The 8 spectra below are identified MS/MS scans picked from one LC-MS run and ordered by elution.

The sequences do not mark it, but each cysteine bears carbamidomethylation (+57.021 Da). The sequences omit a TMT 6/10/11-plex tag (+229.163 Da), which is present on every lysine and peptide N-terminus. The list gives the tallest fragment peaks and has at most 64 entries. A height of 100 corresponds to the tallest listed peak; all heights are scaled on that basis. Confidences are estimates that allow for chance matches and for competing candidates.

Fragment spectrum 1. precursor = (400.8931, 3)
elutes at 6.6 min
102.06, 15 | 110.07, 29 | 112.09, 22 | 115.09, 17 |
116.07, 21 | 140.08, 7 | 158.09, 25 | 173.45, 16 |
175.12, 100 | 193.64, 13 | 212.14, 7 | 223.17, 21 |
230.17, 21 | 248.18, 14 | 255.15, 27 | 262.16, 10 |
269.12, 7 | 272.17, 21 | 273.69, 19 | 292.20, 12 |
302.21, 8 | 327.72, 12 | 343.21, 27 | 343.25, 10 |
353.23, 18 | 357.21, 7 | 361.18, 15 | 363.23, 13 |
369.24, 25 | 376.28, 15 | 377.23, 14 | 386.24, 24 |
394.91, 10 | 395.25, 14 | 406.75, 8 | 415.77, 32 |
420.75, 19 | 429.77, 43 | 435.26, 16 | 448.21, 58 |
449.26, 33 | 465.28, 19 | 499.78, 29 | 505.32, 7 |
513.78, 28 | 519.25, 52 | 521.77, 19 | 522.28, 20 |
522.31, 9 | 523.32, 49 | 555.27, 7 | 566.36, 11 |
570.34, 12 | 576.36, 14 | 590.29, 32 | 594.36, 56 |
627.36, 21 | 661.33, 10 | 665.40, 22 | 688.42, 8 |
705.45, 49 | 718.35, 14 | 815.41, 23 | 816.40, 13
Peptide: RPGAAASGER, 0.99
Theoretical neutral mass: 1199.6574 Da
Backbone bonds with an ion: 9 of 9
Stretches of unproven order: none
Labelled peaks: E immonium = 102.06, R-NH3 immonium = 112.09, y1-NH3 = 158.09, y1 = 175.12, b1^2 = 193.64, whole tag = 230.17, b3-NH3^2 = 262.16, y3 = 361.18, b6^2 = 377.23, b7^2 = 420.75, y4 = 448.21, b8^2 = 449.26, b9^2 = 513.78, y5 = 519.25, b3-NH3 = 523.32, y6 = 590.29, b4-NH3 = 594.36, y7 = 661.33, b5-NH3 = 665.40, y8 = 718.35

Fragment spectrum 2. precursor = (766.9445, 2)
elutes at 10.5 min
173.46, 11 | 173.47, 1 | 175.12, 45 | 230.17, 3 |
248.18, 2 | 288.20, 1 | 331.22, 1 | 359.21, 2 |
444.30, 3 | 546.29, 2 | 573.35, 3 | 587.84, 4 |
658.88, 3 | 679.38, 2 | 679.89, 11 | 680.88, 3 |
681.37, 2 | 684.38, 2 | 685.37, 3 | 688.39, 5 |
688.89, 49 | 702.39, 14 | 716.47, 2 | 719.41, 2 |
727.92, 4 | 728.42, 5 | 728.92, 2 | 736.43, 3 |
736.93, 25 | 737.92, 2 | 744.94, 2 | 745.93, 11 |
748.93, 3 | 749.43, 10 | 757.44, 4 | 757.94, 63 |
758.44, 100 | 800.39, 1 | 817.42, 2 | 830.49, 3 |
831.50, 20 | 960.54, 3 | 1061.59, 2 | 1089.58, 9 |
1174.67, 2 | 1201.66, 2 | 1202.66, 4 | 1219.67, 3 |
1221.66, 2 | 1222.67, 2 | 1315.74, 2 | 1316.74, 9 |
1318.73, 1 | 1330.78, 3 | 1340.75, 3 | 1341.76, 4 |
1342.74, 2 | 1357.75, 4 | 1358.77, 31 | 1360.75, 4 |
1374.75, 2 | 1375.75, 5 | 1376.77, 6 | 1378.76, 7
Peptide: EKDEELRR, 0.99
Theoretical neutral mass: 1531.8724 Da
Backbone bonds with an ion: 7 of 7
Stretches of unproven order: none
Labelled peaks: y1 = 175.12, whole tag = 230.17, y2 = 331.22, b1 = 359.21, y3 = 444.30, y4 = 573.35, y7^2 = 587.84, b7^2 = 679.89, y5-H2O = 684.38, y5-NH3 = 685.37, y5 = 702.39, b2 = 716.47, precursor-H2O^2 = 757.94, precursor-NH3^2 = 758.44, y6-NH3 = 800.39, y6 = 817.42, b3 = 831.50, b4 = 960.54, a5 = 1061.59, b5 = 1089.58, y7 = 1174.67, b6 = 1202.66, a7 = 1330.78, b7-H2O = 1340.75, b7-H2O M+1 = 1341.76, b7 = 1358.77

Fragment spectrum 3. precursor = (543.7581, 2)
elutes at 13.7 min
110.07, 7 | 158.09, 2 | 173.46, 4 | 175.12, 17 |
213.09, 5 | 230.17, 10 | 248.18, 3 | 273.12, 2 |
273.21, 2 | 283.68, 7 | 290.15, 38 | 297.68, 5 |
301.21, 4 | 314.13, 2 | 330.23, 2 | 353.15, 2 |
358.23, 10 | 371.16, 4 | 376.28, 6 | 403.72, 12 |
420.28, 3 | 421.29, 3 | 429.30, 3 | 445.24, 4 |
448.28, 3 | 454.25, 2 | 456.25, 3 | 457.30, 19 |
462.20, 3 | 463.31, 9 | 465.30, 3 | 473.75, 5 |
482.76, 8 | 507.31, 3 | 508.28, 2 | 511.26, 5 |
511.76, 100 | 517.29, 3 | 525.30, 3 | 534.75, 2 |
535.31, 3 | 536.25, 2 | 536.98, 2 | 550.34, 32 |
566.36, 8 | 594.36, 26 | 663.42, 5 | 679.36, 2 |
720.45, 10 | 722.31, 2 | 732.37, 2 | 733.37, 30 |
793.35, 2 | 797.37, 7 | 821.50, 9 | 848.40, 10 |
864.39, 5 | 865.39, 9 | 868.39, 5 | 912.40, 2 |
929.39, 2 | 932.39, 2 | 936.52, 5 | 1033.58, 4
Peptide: AFSM[Oxidation]DDR, 0.99
Theoretical neutral mass: 1085.5014 Da
Backbone bonds with an ion: 5 of 6
Stretches of unproven order: M4-D5
Labelled peaks: y1-NH3 = 158.09, y1 = 175.12, whole tag = 230.17, y2-NH3 = 273.12, a1 = 273.21, y2 = 290.15, b1 = 301.21, a2 = 420.28, b2 = 448.28, a3 = 507.31, precursor-CH4SO^2 = 511.76, b3-H2O = 517.29, precursor-H2O^2 = 534.75, b3 = 535.31, y6-CH4SO = 722.31, b5-CH4SO = 733.37, b5 = 797.37, b6-CH4SO = 848.40, b6 = 912.40
Further peaks fit a co-eluting peptide: QVHPDTGISSK (3+, m/z 542.98): y1 = 376.28, b2 = 457.30, y2 = 463.31, y3 = 550.34, b3 = 594.36, y4 = 663.42, y5 = 720.45, y6 = 821.50, y7 = 936.52, y8 = 1033.58

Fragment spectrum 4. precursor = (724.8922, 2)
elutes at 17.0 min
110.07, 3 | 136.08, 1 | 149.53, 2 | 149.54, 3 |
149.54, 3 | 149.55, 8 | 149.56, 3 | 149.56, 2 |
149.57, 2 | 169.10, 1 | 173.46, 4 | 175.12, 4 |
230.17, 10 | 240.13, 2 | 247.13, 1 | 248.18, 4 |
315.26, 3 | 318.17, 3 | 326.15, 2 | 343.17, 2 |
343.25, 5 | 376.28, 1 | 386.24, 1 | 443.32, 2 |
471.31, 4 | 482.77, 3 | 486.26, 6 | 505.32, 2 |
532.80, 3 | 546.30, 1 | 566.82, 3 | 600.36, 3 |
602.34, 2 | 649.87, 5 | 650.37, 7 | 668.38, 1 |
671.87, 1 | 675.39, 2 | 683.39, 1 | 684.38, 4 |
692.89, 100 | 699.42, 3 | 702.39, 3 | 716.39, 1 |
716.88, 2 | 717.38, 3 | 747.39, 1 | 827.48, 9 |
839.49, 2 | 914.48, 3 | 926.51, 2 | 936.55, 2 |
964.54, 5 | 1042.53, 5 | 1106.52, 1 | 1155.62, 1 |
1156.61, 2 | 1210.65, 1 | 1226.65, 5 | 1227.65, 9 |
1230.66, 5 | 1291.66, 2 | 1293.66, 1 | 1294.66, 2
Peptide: LQM[Oxidation]EGVSVGQR, 0.90
Theoretical neutral mass: 1447.7656 Da
Backbone bonds with an ion: 5 of 10
Stretches of unproven order: M3-E4, G5-V6, S7-Q10
Labelled peaks: y1 = 175.12, whole tag = 230.17, a1 = 315.26, y3-NH3 = 343.17, b1 = 343.25, a2 = 443.32, b2 = 471.31, y5 = 546.30, b4-CH4SO = 683.39, y7-H2O = 684.38, precursor-CH4SO^2 = 692.89, y7 = 702.39, b4 = 747.39, b6-CH4SO = 839.49, y9-CH4SO = 914.48, b7-CH4SO = 926.51, y10-CH4SO = 1042.53, y10 = 1106.52

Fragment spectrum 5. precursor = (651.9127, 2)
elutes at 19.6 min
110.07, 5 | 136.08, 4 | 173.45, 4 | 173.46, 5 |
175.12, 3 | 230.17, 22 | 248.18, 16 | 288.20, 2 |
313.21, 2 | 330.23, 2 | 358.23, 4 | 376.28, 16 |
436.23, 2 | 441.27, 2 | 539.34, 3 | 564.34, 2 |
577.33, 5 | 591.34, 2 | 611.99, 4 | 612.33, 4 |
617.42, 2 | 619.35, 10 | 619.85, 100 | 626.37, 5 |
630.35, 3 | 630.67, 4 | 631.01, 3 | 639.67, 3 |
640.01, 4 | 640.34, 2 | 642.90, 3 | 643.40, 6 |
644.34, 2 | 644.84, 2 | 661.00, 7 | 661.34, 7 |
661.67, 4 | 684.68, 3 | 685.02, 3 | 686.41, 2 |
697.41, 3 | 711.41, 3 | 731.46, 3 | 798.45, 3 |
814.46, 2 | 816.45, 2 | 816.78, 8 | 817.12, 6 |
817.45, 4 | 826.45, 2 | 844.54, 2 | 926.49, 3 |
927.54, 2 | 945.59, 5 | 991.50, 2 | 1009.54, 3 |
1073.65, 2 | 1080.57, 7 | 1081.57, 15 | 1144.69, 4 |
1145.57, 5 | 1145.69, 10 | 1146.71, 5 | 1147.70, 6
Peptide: QTLNQLK, 0.90
Theoretical neutral mass: 1301.8073 Da
Backbone bonds with an ion: 6 of 6
Stretches of unproven order: none
Labelled peaks: whole tag = 230.17, a1 = 330.23, b1 = 358.23, y1 = 376.28, b2-H2O = 441.27, y3 = 617.42, precursor-H2O^2 = 642.90, precursor-NH3^2 = 643.40, b4 = 686.41, y4 = 731.46, b5 = 814.46, y5 = 844.54, b6 = 927.54, y6 = 945.59

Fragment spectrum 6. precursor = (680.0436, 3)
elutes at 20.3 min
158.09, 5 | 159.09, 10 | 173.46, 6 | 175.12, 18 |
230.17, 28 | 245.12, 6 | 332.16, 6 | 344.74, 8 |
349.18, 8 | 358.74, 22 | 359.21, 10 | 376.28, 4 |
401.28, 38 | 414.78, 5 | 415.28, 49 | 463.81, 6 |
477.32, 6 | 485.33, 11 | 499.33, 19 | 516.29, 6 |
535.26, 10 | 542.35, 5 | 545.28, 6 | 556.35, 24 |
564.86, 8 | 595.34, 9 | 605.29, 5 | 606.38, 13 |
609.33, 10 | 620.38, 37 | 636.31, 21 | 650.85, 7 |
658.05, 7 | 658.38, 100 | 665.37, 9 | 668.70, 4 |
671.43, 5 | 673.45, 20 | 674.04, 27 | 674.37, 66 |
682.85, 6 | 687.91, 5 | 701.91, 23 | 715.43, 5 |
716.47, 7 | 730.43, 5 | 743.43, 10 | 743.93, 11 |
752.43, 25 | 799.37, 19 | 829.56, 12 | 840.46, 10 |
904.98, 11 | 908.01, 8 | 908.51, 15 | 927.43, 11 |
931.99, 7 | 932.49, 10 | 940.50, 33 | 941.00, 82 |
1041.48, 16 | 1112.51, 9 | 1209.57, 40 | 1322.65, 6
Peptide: EKLPANQYTWSSR, 0.99
Theoretical neutral mass: 2037.1049 Da
Backbone bonds with an ion: 11 of 12
Stretches of unproven order: none
Labelled peaks: y1-NH3 = 158.09, W immonium = 159.09, y1 = 175.12, whole tag = 230.17, y2-NH3 = 245.12, y3-NH3 = 332.16, y3 = 349.18, b2^2 = 358.74, b1 = 359.21, b3^2 = 415.28, b4^2 = 463.81, b5^2 = 499.33, y4 = 535.26, b6^2 = 556.35, y10^2 = 605.29, b7^2 = 620.38, y5 = 636.31, precursor-H2O^3 = 674.04, precursor-NH3^3 = 674.37, b8^2 = 701.91, b2 = 716.47, b9-H2O^2 = 743.43, b9-NH3^2 = 743.93, b9^2 = 752.43, y6 = 799.37, b3 = 829.56, y12^2 = 840.46, y7 = 927.43, y8 = 1041.48, y9 = 1112.51, y10 = 1209.57, y11 = 1322.65

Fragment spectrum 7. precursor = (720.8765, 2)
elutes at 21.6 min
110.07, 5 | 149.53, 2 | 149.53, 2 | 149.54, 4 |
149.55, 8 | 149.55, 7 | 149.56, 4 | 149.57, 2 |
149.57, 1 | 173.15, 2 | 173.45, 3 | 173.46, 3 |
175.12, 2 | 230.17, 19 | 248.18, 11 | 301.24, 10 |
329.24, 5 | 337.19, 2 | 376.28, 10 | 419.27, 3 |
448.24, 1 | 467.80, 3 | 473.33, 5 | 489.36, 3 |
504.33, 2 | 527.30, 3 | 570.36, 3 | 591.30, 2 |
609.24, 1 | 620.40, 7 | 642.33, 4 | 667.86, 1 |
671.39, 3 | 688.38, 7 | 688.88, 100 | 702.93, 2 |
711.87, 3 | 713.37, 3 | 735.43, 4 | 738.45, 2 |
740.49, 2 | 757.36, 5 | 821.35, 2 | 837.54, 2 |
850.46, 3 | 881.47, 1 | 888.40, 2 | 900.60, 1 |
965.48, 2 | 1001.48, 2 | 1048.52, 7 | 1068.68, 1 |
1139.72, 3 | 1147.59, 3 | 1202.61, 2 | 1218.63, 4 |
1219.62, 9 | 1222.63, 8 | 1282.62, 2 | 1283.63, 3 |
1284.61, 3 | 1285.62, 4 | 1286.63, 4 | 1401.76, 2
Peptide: VM[Oxidation]DDDMLK, 0.90
Theoretical neutral mass: 1439.7406 Da
Backbone bonds with an ion: 7 of 7
Stretches of unproven order: none
Labelled peaks: whole tag = 230.17, a1 = 301.24, b1 = 329.24, y1 = 376.28, y2 = 489.36, b3-CH4SO = 527.30, b3 = 591.30, y3 = 620.40, b4-CH4SO = 642.33, precursor-CH4SO^2 = 688.88, precursor-H2O^2 = 711.87, y4 = 735.43, b5-CH4SO = 757.36, b5 = 821.35, y5 = 850.46, b6-CH4SO = 888.40, y6 = 965.48, b7-CH4SO = 1001.48, y7-CH4SO = 1048.52

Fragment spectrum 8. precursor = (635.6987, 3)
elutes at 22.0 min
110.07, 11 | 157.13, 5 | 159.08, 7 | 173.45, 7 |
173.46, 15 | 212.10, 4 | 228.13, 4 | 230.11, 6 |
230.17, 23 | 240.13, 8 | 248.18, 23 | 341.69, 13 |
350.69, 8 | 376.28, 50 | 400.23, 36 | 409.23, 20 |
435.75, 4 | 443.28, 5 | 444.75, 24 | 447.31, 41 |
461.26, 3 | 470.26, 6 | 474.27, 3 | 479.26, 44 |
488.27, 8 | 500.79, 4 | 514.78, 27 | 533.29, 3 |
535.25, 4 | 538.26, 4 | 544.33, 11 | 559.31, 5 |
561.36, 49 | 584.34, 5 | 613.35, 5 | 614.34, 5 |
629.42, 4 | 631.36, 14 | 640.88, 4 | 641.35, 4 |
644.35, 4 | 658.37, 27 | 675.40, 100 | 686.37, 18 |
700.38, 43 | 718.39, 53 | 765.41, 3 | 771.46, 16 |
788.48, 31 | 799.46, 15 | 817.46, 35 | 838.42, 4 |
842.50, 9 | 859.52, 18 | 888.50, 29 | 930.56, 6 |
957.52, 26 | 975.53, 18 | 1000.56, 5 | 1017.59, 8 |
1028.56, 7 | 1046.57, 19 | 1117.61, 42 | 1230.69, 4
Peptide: VNTSSVASAAINNAK, 0.99
Theoretical neutral mass: 1904.0733 Da
Backbone bonds with an ion: 13 of 14
Stretches of unproven order: V1-N2
Labelled peaks: int(AS) = 159.08, int(ASA-H2O) = 212.10, int(IN) = 228.13, int(ASA) = 230.11, whole tag = 230.17, y1 = 376.28, b2 = 443.28, y2 = 447.31, y8-NH3^2 = 500.79, b3 = 544.33, y3 = 561.36, b4-H2O = 613.35, b4-NH3 = 614.34, b4 = 631.36, y4-NH3 = 658.37, y4 = 675.40, b5-H2O = 700.38, b5 = 718.39, y5-NH3 = 771.46, y5 = 788.48, b6-H2O = 799.46, b6 = 817.46, y6-NH3 = 842.50, y6 = 859.52, b7 = 888.50, y7 = 930.56, b8-H2O = 957.52, b8 = 975.53, y8-NH3 = 1000.56, y8 = 1017.59, b9-H2O = 1028.56, b9 = 1046.57, b10 = 1117.61, b11 = 1230.69

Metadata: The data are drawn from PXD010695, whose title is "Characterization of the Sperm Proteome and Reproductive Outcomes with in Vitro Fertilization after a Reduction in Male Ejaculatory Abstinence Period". The sample was taken from Homo sapiens. The sample: material: sperm from semen; clinical group: normal. Digestion enzyme: trypsin. Instrument = Orbitrap Fusion; fragmentation = HCD.